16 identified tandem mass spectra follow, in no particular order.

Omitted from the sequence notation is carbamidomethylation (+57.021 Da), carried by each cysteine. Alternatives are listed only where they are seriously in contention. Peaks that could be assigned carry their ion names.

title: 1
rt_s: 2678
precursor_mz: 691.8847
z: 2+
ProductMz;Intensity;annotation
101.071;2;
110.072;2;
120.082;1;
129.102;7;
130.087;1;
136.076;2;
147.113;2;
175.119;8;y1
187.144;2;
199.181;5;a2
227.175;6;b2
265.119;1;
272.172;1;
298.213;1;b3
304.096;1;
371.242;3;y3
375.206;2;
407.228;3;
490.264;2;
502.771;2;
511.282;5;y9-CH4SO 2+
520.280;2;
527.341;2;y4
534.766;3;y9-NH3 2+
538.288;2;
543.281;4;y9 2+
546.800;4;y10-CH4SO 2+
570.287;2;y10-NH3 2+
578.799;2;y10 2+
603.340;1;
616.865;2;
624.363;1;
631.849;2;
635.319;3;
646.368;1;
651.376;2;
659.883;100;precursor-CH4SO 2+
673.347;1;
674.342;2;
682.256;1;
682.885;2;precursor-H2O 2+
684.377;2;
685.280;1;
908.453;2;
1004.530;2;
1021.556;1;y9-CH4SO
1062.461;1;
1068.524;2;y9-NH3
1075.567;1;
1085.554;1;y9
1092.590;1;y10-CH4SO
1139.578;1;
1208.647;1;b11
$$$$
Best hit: IIAPANM[+15.9949]ERPVR - 0.90
Protein's organism: Homo sapiens | Residues whose order the peaks leave open: P4-E8, P10-V11

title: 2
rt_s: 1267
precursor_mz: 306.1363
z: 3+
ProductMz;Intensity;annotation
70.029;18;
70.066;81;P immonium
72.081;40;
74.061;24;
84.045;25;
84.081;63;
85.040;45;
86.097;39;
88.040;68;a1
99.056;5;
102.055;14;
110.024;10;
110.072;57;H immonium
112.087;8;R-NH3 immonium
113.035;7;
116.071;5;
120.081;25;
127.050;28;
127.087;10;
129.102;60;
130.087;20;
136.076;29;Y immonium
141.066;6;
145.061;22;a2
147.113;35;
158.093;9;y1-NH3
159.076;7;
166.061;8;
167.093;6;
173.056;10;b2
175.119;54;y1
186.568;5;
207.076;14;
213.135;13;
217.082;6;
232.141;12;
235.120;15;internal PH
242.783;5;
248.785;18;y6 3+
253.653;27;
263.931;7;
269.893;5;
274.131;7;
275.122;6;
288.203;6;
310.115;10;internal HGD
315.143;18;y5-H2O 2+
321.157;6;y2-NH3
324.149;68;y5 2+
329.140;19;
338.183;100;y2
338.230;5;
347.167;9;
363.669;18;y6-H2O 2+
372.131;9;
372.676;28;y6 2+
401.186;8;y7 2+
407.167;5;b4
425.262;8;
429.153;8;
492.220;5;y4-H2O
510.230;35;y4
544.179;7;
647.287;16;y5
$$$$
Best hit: DGPHGDYR - 0.99
Protein's organism: Homo sapiens | Residues whose order the peaks leave open: G5-D6

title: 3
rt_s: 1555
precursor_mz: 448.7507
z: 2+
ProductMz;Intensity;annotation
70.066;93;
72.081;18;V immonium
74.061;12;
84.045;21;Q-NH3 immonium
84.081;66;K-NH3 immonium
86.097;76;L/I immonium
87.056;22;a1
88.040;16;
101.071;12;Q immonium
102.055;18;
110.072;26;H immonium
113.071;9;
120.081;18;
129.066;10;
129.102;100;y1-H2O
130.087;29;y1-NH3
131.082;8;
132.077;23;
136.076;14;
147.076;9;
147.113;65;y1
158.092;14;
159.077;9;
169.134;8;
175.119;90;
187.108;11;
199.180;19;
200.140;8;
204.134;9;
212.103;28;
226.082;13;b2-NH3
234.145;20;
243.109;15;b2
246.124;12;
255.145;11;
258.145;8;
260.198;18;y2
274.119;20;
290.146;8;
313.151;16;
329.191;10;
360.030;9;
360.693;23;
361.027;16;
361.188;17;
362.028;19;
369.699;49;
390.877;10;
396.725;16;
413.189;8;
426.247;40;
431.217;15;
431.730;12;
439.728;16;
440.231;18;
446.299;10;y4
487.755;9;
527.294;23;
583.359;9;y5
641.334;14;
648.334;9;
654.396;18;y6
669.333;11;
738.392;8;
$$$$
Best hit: NQAHSVLK - 0.99
Protein's organism: Homo sapiens | Residues whose order the peaks leave open: N1-Q2, S5-V6

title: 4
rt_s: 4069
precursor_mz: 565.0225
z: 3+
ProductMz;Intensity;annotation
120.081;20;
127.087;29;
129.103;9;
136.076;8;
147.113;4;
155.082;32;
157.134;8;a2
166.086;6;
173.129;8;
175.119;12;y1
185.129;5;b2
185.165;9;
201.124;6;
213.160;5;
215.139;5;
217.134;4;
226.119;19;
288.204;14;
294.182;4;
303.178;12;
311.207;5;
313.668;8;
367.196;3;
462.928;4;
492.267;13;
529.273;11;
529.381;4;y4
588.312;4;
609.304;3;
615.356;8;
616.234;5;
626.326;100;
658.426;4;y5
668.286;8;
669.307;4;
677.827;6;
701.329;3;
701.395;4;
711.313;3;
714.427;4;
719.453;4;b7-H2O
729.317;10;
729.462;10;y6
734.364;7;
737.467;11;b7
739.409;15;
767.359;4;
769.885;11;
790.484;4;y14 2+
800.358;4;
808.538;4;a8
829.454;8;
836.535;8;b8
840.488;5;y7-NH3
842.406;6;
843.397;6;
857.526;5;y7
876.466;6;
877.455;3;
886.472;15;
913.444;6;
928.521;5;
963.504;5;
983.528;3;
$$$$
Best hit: LAVRPLSVQAEILKR - 0.90
Protein's organism: Homo sapiens | Residues whose order the peaks leave open: V3-S7, I12-K14

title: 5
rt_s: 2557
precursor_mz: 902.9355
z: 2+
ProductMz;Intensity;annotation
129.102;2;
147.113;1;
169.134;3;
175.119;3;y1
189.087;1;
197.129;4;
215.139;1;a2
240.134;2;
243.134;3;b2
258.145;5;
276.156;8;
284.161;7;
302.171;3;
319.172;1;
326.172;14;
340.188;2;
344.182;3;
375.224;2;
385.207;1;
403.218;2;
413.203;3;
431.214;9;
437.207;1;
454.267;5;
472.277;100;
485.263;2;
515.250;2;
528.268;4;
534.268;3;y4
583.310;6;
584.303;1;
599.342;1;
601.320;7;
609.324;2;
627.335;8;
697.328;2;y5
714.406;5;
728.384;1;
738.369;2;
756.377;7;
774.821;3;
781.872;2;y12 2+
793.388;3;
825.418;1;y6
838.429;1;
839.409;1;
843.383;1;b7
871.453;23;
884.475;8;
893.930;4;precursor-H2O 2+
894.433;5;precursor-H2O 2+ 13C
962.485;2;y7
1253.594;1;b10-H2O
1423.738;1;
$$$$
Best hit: EIKDQNDHKYPFDR - 0.90
Protein's organism: Homo sapiens | Residues whose order the peaks leave open: E1-I2, K3-D7, P11-D13

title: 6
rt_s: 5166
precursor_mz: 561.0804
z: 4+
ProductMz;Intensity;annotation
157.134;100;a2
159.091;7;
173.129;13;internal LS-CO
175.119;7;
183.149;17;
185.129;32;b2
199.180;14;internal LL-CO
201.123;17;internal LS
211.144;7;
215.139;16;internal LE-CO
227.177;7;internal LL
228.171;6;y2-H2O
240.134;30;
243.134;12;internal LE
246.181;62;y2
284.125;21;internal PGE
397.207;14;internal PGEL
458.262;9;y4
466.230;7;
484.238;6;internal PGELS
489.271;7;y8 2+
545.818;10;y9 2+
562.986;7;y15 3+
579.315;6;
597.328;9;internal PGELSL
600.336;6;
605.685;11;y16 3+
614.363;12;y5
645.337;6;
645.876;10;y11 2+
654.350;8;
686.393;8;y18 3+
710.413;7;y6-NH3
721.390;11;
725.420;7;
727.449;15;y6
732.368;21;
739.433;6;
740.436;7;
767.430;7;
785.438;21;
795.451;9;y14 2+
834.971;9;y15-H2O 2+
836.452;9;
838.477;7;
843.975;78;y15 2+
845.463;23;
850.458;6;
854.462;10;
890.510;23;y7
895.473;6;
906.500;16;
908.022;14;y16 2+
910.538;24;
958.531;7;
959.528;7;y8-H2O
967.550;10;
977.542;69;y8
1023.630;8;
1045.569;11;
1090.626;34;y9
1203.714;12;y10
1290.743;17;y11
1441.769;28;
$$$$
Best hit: ALLEKPGELSLLSYIRPDVK - 0.99
Protein's organism: Homo sapiens | Residues whose order the peaks leave open: A1-L2, L3-E4, G7-L9, P17-D18, V19-K20

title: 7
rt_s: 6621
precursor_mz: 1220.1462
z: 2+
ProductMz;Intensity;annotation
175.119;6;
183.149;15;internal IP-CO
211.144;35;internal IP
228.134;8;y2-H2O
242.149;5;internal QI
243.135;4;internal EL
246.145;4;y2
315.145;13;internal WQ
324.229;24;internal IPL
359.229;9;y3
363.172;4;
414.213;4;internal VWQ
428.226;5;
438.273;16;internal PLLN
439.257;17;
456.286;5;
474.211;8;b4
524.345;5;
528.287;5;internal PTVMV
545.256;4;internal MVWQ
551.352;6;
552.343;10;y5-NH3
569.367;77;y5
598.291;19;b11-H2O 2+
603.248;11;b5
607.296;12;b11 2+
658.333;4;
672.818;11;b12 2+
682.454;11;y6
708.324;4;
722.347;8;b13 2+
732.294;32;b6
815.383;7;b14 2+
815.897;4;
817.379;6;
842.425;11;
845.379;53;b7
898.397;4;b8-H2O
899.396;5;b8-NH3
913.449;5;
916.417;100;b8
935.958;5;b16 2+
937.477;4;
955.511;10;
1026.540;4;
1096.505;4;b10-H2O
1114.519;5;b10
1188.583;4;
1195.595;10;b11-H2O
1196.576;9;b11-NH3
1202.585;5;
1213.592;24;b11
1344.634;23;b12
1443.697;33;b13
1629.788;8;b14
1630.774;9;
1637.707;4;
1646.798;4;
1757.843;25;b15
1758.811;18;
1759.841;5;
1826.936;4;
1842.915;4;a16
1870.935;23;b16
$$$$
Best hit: [-17.0265]-QPHQEELAPTVMVWQIPLLNI - 0.99
Protein's organism: Homo sapiens | Residues whose order the peaks leave open: Q1-Q4, P9-T10, P17-L18, N20-I21

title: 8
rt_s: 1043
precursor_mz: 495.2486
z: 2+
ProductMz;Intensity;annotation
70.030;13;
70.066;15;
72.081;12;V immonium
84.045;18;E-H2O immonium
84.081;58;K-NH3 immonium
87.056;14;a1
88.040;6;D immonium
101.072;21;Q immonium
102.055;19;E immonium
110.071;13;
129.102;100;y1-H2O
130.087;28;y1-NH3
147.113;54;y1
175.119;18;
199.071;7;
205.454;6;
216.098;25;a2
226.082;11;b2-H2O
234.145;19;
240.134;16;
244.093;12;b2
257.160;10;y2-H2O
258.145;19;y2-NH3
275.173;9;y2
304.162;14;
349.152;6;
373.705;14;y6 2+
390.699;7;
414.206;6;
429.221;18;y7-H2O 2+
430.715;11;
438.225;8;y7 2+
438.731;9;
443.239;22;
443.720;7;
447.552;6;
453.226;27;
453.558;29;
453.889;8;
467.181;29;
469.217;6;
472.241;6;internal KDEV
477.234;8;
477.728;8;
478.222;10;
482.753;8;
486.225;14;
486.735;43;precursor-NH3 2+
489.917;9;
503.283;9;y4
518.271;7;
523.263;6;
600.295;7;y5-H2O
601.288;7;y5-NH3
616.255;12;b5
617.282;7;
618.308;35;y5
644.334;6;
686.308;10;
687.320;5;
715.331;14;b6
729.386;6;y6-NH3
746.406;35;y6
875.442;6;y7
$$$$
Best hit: NEKDEVQK - 0.99
Protein's organism: Homo sapiens | Residues whose order the peaks leave open: none

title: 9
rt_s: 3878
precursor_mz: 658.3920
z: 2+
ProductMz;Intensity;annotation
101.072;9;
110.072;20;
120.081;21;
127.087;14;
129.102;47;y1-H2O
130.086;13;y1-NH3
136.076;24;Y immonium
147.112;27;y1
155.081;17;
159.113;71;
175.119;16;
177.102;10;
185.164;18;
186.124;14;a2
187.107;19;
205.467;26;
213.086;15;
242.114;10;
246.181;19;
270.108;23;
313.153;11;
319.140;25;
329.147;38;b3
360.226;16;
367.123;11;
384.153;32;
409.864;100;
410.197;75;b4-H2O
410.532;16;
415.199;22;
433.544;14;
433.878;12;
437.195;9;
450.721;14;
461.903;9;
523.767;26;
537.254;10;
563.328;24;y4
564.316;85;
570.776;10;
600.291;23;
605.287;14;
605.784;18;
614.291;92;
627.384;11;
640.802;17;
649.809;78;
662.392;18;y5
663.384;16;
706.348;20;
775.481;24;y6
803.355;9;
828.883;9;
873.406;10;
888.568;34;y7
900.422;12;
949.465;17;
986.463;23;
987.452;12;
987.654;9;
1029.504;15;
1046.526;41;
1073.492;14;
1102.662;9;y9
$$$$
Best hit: VNDVLIVPYRK - 0.99
Protein's organism: Homo sapiens | Residues whose order the peaks leave open: V1-N2, P8-R10

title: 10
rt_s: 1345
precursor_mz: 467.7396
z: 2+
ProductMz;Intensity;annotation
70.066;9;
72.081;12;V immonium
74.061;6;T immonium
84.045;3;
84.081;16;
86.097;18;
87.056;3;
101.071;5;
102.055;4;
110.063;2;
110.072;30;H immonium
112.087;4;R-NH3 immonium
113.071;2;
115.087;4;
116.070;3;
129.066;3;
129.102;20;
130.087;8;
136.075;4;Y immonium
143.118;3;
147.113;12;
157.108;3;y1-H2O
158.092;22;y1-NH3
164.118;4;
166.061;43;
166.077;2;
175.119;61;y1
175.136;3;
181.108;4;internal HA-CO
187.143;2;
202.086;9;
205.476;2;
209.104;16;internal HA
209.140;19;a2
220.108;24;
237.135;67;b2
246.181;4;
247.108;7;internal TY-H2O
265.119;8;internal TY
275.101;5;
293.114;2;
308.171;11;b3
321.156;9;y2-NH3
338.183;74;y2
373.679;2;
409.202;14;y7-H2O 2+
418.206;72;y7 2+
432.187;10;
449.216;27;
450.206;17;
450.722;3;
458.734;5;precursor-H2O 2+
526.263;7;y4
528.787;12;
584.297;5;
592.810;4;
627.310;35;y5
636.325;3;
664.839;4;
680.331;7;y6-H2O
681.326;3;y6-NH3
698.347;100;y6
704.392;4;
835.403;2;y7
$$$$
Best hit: VHATSTYR - 0.99
Protein's organism: Homo sapiens | Residues whose order the peaks leave open: S5-T6

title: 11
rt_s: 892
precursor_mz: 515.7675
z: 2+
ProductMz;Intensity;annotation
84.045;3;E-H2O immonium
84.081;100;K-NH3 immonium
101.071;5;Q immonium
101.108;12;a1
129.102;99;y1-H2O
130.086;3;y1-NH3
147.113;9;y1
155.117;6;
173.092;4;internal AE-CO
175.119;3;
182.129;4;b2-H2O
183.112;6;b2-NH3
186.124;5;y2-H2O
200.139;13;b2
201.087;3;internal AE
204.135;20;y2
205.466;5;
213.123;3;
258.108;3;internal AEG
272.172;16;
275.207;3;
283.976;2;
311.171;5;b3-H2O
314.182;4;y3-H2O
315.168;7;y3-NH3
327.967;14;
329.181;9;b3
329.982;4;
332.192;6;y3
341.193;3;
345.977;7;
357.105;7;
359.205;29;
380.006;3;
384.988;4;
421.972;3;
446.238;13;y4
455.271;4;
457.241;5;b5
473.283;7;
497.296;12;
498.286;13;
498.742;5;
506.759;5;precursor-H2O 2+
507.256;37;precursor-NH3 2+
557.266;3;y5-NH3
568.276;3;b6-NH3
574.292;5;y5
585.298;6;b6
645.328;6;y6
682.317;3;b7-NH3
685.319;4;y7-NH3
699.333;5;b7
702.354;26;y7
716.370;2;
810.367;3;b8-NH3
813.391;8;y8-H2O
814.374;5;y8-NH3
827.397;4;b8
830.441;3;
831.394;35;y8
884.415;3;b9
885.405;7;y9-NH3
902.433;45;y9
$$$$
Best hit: KAEGAQNQGK - 0.99
Protein's organism: Homo sapiens | Residues whose order the peaks leave open: none

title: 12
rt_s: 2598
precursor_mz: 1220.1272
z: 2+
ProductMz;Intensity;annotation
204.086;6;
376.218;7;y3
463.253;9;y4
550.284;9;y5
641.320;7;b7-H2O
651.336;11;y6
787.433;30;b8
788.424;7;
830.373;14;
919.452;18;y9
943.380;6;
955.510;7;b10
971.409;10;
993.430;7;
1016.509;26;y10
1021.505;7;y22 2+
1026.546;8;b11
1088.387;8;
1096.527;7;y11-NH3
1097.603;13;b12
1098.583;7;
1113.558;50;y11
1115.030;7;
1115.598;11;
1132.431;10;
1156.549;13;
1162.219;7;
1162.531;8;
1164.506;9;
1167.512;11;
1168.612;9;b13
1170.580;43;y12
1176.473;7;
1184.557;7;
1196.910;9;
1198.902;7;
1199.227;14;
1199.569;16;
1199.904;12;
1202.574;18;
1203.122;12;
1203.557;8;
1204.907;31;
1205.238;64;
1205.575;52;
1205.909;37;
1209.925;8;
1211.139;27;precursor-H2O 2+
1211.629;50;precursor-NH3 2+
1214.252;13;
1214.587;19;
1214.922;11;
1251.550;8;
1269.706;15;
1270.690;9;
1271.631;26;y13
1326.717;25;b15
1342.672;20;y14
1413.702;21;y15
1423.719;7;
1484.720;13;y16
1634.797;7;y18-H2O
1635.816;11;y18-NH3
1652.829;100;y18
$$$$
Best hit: VLGQSSSKPAAAATGPPPGNTSSTQK - 0.99
Protein's organism: Homo sapiens | Residues whose order the peaks leave open: V1-Q4, S5-K8, P9-A10, P18-N20, T24-K26

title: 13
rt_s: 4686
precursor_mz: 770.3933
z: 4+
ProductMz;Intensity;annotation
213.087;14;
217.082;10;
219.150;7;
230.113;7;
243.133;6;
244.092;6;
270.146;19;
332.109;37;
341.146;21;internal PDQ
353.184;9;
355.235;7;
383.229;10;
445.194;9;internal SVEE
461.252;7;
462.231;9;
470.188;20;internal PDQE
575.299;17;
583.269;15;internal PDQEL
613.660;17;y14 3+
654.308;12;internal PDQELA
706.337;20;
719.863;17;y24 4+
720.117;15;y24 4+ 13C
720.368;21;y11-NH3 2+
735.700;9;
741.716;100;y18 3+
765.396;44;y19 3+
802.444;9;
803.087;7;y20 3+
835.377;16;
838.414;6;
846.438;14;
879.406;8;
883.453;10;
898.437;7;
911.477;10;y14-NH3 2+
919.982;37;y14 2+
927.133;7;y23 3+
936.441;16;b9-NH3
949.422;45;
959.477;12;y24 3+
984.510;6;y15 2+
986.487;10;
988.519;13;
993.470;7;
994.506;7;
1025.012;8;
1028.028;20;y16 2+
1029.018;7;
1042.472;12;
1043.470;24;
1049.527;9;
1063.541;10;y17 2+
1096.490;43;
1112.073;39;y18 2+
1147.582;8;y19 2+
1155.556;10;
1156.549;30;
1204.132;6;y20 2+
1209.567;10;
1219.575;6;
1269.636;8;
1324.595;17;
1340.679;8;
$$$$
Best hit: TTPDQELAPASEPVWERPWSVEEIRR - 0.90
Protein's organism: Homo sapiens | Residues whose order the peaks leave open: D4-E6, P13-R26

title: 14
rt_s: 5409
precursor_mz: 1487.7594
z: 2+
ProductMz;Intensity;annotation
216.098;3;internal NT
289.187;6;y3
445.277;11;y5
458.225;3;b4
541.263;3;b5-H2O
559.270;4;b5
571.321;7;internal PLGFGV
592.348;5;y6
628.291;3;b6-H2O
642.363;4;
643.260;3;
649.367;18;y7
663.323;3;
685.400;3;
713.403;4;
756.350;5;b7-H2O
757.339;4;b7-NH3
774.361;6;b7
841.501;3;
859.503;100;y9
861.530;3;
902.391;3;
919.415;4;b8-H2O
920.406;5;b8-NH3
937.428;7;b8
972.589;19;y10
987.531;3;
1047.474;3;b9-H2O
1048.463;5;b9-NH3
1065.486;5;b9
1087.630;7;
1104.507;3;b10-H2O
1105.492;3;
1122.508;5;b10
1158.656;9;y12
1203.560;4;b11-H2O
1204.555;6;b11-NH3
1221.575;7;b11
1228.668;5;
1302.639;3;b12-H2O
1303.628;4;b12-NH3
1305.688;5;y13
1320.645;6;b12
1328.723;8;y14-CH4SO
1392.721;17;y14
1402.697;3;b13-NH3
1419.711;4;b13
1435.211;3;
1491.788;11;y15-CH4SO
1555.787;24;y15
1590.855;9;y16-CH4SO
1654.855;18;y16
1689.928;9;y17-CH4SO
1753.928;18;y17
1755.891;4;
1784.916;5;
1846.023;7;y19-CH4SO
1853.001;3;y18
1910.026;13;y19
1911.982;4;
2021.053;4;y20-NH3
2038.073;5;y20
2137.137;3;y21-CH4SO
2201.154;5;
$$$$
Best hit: ITENTSQYQGVVVYSM[+15.9949]ADIPLGFGVAAK - 0.99
Protein's organism: Homo sapiens | Residues whose order the peaks leave open: I1-N4, S6-Q7, A17-D18, P20-L21, G24-V25, A26-K28

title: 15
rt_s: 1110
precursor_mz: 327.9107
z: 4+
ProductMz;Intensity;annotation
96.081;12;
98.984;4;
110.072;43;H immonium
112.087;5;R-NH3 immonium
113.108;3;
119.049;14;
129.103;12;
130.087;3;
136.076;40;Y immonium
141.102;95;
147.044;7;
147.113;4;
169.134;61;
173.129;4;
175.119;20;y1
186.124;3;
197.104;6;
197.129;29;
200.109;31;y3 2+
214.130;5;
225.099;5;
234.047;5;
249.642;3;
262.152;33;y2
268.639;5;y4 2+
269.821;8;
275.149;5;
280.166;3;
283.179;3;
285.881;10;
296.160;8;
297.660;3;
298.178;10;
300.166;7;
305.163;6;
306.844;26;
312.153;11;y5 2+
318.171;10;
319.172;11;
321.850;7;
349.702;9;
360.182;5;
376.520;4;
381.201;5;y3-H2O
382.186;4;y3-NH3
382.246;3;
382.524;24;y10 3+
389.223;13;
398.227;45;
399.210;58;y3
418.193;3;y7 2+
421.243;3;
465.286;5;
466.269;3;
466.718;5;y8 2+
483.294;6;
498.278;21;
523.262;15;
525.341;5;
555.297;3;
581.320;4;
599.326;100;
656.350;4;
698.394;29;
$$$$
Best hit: YGRPPDSHHSR - 0.99
Protein's organism: Homo sapiens | Residues whose order the peaks leave open: G2-R3, P5-D6

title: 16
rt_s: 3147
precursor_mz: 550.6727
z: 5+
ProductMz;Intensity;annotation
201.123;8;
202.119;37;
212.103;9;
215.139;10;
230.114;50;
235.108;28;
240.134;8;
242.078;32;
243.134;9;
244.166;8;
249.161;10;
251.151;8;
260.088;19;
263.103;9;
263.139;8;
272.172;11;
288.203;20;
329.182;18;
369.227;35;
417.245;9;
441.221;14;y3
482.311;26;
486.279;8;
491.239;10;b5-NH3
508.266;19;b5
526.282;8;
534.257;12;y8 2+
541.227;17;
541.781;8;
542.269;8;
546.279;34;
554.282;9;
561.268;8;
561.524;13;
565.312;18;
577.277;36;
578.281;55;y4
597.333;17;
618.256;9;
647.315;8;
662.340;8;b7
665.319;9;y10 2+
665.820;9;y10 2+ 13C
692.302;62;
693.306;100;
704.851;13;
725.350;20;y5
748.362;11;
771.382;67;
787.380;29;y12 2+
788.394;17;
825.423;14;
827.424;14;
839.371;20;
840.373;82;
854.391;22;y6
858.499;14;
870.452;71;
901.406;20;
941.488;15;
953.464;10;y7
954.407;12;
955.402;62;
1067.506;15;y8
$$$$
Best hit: KGHGQPGADAEKPFYVNVEFHHER - 0.90
Protein's organism: Homo sapiens | Residues whose order the peaks leave open: K1-Q5, P6-G7, A8-K12, P13-F14, Y15-V16, H22-R24

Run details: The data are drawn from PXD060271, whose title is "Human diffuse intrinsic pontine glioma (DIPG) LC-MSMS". The sample comes from Homo sapiens. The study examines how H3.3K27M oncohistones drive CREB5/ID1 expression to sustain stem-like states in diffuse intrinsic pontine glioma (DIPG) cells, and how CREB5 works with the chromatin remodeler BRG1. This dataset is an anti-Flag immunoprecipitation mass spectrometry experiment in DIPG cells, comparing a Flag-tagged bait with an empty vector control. Recorded for this sample: material: cells; extract: anti-Flag immunoprecipitation. The proteins were cleaved with trypsin. Note that the data were acquired on Q Exactive HF with HCD fragmentation.